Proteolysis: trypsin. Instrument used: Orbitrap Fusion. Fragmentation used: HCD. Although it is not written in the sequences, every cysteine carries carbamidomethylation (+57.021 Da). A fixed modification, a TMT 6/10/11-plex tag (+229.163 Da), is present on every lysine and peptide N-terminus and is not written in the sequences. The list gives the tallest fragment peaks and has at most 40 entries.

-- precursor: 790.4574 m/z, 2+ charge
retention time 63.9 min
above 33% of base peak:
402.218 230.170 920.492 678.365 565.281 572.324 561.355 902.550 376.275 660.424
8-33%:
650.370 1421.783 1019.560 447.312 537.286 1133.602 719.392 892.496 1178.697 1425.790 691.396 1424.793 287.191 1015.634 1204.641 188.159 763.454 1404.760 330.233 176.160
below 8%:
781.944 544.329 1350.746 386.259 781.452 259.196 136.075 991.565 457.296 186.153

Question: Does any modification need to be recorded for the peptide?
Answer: No, none to report.

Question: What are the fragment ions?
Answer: immonium Y (136.075), cleaved tag (230.170), a1 (259.196), b1 (287.191), y1 (376.275), b2 (402.218), y2 (447.312), a3 (537.286), y3-NH3 (544.329), y3 (561.355), b3 (565.281), a4 (650.370), y4 (660.424), b4 (678.365), precursor-H2O(2+) (781.452), precursor-NH3(2+) (781.944), a6 (892.496), y6 (902.550), b6 (920.492), a7 (991.565), y7 (1015.634), b7 (1019.560), b8 (1133.602), y8 (1178.697), b9 (1204.641)

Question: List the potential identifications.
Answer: GDYILEVNAK, probability 99%

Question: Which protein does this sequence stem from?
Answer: Vitellogenin-3 (Yp3, P06607), residues 388 to 397 (shared; other genes: 1).

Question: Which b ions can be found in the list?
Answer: b1, b2, b3, b4, b6, b7, b8 and b9.

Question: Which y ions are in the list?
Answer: y1, y2, y3, y4, y6, y7 and y8.